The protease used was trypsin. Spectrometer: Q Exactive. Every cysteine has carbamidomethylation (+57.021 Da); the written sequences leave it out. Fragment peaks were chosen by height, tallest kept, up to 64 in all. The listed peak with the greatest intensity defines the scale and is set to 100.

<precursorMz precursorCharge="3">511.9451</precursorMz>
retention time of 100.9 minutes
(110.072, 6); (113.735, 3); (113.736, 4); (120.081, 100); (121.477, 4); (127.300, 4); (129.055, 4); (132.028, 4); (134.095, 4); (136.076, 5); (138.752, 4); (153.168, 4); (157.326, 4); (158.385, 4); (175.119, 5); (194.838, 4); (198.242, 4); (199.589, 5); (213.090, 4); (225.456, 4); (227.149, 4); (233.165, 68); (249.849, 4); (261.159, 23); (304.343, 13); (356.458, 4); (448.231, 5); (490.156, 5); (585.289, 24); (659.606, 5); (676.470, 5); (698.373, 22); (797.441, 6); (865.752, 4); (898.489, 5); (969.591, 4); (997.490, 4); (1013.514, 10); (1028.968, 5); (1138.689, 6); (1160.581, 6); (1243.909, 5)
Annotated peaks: y1 +R = 175.119, y3 +SW = 448.231, y4 +H = 585.289, y5 +L = 698.373, y6 +V = 797.441, y7 +T = 898.489, y8 +D = 1013.514, y9 +F = 1160.581, b2 +LF = 261.159, a2 = 233.165, H immonium = 110.072, F immonium = 120.081
Sequence: LFLFDTVLHSWR
P(correct): 0.99
Other candidates: none
PTMs: none; Share of listed intensity explained: 67%; Bonds covered: 9 of 11; Observed mass: 1532.813 Da